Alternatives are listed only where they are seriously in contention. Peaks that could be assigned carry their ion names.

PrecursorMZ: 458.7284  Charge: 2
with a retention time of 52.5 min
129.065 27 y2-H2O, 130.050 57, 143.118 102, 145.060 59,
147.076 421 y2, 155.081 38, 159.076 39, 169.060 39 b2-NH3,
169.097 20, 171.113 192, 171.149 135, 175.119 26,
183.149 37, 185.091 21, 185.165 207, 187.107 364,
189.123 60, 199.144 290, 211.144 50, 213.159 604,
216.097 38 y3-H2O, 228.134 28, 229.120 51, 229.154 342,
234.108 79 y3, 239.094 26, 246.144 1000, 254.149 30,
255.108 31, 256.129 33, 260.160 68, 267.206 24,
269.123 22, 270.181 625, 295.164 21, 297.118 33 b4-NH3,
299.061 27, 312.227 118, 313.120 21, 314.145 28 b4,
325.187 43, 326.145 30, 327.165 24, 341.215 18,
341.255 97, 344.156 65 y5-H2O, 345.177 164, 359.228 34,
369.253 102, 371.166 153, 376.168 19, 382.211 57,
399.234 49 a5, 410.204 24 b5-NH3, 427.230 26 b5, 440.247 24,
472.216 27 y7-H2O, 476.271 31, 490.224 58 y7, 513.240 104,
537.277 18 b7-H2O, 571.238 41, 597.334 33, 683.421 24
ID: GQAGIGAGASGA
Confidence in the match: 80%

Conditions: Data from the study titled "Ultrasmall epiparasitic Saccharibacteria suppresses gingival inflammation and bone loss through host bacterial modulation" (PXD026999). Biological source: Schaalia odontolytica. The study asks how association with the ultrasmall epibiont Saccharibacteria (TM7) changes its host bacterium Schaalia odontolytica XH001 and its ability to induce periodontal inflammation. Cell wall proteomes of XH001 cultures with and without the TM7 epibiont (5 biological replicates each) were compared by nanoLC-MS/MS. The digestion used trypsin. These spectra were measured on Orbitrap Fusion.